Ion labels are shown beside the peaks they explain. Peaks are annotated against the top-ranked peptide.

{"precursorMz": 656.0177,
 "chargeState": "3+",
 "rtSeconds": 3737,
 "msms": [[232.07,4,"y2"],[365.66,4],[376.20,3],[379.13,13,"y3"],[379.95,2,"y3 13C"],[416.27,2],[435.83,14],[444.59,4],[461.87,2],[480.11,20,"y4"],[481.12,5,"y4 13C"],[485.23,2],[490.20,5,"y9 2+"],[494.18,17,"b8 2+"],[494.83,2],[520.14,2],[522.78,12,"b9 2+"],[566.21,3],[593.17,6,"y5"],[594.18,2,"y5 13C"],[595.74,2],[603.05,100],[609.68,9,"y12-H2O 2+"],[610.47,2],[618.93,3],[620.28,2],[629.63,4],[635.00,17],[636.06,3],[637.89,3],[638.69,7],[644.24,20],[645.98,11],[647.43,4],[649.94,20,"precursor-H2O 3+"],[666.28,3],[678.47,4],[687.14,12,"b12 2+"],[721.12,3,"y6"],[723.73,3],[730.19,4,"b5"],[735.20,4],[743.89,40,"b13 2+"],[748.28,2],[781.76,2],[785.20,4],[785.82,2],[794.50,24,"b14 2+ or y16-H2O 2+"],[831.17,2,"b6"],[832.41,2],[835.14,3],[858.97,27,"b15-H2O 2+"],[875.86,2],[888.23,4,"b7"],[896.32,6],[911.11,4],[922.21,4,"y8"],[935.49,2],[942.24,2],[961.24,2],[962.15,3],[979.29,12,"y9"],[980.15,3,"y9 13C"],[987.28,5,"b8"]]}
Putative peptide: [+229.1629]-MAQVATGVGSNQITFGR
Estimated confidence: 99%
Not ruled out: none close
Mods: a TMT 6/10/11-plex tag on the N-terminus
Calculated mass: 1965.0305 Da
Share of listed intensity explained: 49%
Cleavages seen: 10 of 16
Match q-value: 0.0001

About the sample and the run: In terms of species, the sample is from Mus musculus. Enzymatic digestion was performed using trypsin. Frag. method: CID. Low-resolution MS/MS; allow 0.5 m/z on fragment masses.